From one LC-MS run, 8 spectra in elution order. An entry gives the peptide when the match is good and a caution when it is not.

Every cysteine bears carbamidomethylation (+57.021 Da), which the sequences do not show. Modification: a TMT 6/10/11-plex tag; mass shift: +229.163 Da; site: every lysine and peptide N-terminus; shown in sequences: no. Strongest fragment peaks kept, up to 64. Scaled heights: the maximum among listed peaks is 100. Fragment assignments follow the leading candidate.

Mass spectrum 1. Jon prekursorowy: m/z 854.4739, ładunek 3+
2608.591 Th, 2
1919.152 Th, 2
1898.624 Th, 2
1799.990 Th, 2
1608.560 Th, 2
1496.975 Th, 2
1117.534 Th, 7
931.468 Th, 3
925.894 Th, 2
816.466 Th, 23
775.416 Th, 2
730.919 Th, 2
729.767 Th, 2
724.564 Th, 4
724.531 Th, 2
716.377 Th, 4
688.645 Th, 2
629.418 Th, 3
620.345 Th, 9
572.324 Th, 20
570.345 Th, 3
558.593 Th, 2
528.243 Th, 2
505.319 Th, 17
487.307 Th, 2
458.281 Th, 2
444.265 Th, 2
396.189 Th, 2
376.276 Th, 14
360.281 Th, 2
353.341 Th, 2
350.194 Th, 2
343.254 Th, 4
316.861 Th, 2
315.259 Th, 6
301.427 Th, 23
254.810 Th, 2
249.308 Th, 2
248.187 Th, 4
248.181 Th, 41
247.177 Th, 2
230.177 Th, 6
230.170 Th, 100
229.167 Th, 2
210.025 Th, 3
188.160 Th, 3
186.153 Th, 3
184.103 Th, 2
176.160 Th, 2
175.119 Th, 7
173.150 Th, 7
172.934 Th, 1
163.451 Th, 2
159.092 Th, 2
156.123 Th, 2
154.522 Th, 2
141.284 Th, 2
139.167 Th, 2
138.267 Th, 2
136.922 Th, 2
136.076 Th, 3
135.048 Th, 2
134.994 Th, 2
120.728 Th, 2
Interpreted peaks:
- 376.276: y(1)
- 505.319: y(2)
- 620.345: y(3)
- 816.466: y(5)
- 343.254: b(1)
- 458.281: b(2)
- 572.324: b(3)
- 716.377: b(5)
- 931.468: b(7)
- 1117.534: b(9)
- 487.307: y(2)-H2O
- 315.259: a(1)
- 629.418: internal GTLK
- 230.170: cleaved tag
Best hit: IN(+0.98)NGSSQADGTLKPVDEK
Match probability: 75%
Other possibilities: INN(+0.98)GSSQADGTLKPVDEK, 25%

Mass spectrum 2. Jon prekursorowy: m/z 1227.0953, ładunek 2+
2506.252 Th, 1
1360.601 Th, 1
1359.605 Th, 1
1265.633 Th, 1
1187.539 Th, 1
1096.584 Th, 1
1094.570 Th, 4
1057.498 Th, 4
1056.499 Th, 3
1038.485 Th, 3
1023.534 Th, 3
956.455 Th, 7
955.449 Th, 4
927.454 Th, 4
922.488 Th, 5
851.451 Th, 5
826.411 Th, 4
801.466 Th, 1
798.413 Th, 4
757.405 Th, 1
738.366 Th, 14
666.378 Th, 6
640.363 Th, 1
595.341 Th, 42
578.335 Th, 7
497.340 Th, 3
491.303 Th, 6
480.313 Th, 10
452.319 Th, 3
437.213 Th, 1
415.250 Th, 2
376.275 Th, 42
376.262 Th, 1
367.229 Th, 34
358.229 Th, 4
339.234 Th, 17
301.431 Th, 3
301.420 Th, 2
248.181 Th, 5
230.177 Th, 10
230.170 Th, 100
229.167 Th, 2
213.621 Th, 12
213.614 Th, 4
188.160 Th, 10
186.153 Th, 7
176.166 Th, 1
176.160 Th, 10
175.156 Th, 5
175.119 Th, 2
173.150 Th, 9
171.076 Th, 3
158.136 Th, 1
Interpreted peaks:
- 376.275: y(1)
- 491.303: y(2)
- 578.335: y(3)
- 738.366: y(4)
- 851.451: y(5)
- 922.488: y(6)
- 1023.534: y(7)
- 1094.570: y(8)
- 1265.633: y(10)
- 367.229: b(1)
- 480.313: b(2)
- 595.341: b(3)
- 666.378: b(4)
- 826.411: b(5)
- 955.449: b(6)
- 1056.499: b(7)
- 1187.539: b(8)
- 1038.485: b(7)-H2O
- 339.234: a(1)
- 452.319: a(2)
- 798.413: a(5)
- 927.454: a(6)
- 230.170: cleaved tag
- 956.455: b(6) iso1
- 1057.498: b(7) iso1
Best hit: HLDACETMGNATAICSDK picked at isotope +1
Match probability: 99%

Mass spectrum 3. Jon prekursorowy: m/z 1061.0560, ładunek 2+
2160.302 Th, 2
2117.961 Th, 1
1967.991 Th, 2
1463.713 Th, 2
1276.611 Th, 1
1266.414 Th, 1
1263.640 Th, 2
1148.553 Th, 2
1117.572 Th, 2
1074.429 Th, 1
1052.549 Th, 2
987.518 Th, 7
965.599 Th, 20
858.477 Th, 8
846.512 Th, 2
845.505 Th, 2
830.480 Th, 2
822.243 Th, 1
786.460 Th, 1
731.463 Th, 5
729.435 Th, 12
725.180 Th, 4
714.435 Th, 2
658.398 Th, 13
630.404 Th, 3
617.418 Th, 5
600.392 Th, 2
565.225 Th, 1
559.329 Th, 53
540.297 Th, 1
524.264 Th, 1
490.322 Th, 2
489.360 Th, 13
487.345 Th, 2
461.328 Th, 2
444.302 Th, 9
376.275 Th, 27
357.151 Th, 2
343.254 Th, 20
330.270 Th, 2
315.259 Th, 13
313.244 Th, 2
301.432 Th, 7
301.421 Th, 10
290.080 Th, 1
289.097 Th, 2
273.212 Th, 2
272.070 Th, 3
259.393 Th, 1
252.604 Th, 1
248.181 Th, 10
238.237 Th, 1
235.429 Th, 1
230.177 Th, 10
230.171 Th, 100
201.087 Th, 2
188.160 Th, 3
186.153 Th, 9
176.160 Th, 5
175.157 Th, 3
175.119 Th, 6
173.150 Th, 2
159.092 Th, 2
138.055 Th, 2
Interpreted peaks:
- 376.275: y(1)
- 489.360: y(2)
- 617.418: y(3)
- 731.463: y(4)
- 845.505: y(5)
- 1463.713: y(10)
- 343.254: b(1)
- 444.302: b(2)
- 559.329: b(3)
- 658.398: b(4)
- 729.435: b(5)
- 858.477: b(6)
- 987.518: b(7)
- 600.392: y(3)-NH3
- 714.435: y(4)-NH3
- 315.259: a(1)
- 630.404: a(4)
- 830.480: a(6)
- 201.087: internal AE
- 272.070: internal EC-H2O
- 290.080: internal EC
- 357.151: internal NNQ
- 230.171: cleaved tag
Best hit: LTDVAEECQ(+0.98)NNQLK
Match probability: 90%
Other possibilities: LTDVAEECQNNQLK picked at isotope +1, 5%

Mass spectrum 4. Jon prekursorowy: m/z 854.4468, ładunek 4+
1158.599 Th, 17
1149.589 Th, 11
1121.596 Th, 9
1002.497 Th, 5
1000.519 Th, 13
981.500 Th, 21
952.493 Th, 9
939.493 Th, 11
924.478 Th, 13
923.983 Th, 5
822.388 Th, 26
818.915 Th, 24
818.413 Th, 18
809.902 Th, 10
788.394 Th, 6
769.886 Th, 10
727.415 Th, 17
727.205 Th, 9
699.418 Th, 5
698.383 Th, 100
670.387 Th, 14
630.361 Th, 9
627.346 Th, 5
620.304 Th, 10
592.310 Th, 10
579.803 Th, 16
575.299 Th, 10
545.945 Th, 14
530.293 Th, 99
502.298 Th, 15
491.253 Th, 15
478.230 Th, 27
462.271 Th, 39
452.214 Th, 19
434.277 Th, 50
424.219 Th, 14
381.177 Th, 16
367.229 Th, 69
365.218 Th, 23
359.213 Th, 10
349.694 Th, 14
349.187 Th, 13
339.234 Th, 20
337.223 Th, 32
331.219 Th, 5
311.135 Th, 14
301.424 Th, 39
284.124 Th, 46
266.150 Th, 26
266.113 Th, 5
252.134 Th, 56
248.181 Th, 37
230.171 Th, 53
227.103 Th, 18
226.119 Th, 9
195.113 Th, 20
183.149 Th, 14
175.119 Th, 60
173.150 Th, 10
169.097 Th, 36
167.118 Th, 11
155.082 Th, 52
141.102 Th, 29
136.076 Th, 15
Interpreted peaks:
- 175.119: y(1)
- 331.219: y(2)
- 1158.599: y(13)
- 579.803: y(13)²⁺
- 769.886: y(17)²⁺
- 818.413: y(18)²⁺
- 545.945: y(18)³⁺
- 1000.519: y(22)²⁺
- 367.229: b(1)
- 530.293: b(2)
- 627.346: b(3)
- 698.383: b(4)
- 349.694: b(4)²⁺
- 924.478: b(6)
- 981.500: b(7)
- 491.253: b(7)²⁺
- 1149.589: b(9)
- 575.299: b(9)²⁺
- 809.902: y(18)-NH3²⁺
- 339.234: a(1)
- 502.298: a(2)
- 670.387: a(4)
- 1121.596: a(9)
- 226.119: internal GPA
- 252.134: internal PPG
- 266.113: internal PEG-H2O
- 266.150: internal PAP
- 284.124: internal PEG
- 349.187: internal PPGP
- 365.218: internal PGPL
- 381.177: internal PEGP
- 452.214: internal PAPEG
- 462.271: internal PPGPL
- 478.230: internal PPAPN(+0.98)
- 136.076: Y immonium
- 230.171: cleaved tag
- 818.915: y(18)²⁺ iso1
Best hit: HYPAPEGPAPAPPGPLPPAPN(+0.98)SGTGPSGVAGGRR picked at isotope +1
Match probability: 90%

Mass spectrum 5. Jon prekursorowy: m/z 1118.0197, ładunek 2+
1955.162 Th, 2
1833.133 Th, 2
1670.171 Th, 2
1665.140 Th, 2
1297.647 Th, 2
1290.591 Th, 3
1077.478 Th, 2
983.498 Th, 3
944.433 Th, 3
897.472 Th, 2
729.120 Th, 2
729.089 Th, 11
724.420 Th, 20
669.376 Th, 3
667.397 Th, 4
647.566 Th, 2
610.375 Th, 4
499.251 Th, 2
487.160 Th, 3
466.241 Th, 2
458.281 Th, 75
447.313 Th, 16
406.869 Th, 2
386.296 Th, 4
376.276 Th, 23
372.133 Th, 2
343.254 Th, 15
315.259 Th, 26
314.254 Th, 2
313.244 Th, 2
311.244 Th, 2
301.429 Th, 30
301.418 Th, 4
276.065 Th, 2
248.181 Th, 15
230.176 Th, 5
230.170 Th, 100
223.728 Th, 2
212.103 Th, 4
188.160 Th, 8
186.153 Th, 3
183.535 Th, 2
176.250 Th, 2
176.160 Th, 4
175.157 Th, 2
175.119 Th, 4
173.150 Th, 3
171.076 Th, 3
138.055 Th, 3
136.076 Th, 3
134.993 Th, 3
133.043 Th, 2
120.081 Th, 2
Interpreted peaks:
- 376.276: y(1)
- 447.313: y(2)
- 610.375: y(3)
- 667.397: y(4)
- 724.420: y(5)
- 983.498: y(8)
- 1290.591: y(10)
- 343.254: b(1)
- 458.281: b(2)
- 669.376: b(4)
- 944.433: b(6)
- 315.259: a(1)
- 212.103: internal PN
- 276.065: internal CD
- 372.133: internal PNC
- 487.160: internal DPNC
- 120.081: F immonium
- 133.043: C(cam) immonium
- 136.076: Y immonium
- 230.170: cleaved tag
Best hit: IDPNCDCFSGDGGYAK picked at isotope +1
Match probability: 99%

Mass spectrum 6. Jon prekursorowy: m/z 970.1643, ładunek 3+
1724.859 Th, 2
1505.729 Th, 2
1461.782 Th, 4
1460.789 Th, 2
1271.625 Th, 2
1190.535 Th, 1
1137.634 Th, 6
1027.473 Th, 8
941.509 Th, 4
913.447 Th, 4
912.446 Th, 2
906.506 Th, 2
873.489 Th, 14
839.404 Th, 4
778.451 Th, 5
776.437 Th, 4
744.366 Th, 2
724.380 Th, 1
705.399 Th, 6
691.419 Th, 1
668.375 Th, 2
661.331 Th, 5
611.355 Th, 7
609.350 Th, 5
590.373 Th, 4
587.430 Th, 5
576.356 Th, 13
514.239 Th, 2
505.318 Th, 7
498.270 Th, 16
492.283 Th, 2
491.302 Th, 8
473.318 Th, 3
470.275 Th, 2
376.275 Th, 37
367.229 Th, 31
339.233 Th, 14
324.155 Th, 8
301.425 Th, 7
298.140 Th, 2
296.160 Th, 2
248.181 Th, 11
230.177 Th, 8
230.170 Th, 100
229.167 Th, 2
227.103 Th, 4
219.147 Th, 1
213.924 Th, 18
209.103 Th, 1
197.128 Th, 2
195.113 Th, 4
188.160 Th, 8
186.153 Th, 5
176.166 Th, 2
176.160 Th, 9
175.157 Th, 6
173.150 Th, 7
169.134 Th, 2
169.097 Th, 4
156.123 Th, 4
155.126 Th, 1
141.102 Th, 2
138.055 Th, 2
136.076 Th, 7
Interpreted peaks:
- 376.275: y(1)
- 491.302: y(2)
- 590.373: y(3)
- 691.419: y(4)
- 778.451: y(5)
- 941.509: y(6)
- 1137.634: y(8)
- 1460.789: y(11)
- 367.229: b(1)
- 498.270: b(2)
- 611.355: b(3)
- 668.375: b(4)
- 912.446: b(6)
- 1027.473: b(7)
- 514.239: b(7)²⁺
- 1190.535: b(8)
- 339.233: a(1)
- 470.275: a(2)
- 324.155: internal PPE
- 136.076: Y immonium
- 230.170: cleaved tag
- 913.447: b(6) iso1
- 1461.782: y(11) iso1
Best hit: HMLGEDDYTRPPEPVYSTVN(+0.98)K picked at isotope +1
Match probability: 85%

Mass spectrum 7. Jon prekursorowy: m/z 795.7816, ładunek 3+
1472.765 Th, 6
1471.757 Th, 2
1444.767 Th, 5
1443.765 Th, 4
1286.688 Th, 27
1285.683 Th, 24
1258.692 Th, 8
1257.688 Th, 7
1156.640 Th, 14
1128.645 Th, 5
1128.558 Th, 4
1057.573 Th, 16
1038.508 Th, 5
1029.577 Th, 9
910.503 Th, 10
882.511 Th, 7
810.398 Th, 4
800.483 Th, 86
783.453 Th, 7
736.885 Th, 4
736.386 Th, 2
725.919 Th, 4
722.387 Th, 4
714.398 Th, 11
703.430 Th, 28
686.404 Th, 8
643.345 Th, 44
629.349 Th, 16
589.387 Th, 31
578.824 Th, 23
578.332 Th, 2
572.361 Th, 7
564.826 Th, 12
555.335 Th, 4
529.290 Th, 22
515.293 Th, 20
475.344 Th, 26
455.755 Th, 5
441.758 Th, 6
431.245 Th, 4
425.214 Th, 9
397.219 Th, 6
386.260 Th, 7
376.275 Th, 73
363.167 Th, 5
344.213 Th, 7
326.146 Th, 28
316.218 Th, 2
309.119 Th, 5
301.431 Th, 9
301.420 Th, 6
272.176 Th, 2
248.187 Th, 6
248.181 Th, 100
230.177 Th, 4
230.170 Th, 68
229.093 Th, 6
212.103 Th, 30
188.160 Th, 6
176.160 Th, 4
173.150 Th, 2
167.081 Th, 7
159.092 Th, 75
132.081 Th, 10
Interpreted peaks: no assignments
Best hit: not identified

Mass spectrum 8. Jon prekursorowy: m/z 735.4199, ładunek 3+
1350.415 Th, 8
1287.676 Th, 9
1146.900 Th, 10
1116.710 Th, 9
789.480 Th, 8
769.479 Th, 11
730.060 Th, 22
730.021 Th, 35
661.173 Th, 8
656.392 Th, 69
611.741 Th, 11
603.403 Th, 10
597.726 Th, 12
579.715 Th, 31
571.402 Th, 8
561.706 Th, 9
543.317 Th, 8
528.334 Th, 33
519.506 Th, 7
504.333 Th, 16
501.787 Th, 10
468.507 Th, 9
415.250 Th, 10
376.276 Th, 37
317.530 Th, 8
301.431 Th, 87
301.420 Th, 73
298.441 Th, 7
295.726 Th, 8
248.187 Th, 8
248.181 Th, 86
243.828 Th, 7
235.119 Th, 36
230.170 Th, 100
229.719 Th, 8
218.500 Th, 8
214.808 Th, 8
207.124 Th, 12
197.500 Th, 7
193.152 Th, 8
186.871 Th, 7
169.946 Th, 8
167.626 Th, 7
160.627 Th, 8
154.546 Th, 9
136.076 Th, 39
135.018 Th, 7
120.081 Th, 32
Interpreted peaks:
- 376.276: y(1)
- 504.333: y(2)
- 603.403: y(3)
- 789.480: y(4)
- 415.250: b(2)
- 528.334: b(3)
- 656.392: b(4)
- 769.479: b(5)
- 120.081: F immonium
- 136.076: Y immonium
- 230.170: cleaved tag
Best hit: GQLQIFTYPHWVQK picked at isotope +1
Match probability: 99%

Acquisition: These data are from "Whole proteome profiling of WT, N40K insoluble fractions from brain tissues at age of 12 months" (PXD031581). Sample origin: Mus musculus. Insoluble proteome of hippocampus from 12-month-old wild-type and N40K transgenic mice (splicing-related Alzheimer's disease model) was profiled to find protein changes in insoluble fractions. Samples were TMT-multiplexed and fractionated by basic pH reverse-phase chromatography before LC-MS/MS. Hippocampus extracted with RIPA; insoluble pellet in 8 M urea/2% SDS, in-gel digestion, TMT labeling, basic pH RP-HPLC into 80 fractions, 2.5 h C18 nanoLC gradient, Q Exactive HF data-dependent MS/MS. Recorded for this sample: run type: fraction series; material: hippocampus; time: 12 months of age; extract: RIPA-insoluble fraction (8 M urea, 2% SDS); tmt mix: wild type and N40K transgenic; fraction: 36. The enzyme used for digestion was trypsin. The mass spectrometer used was Q Exactive HF, with HCD as the fragmentation method.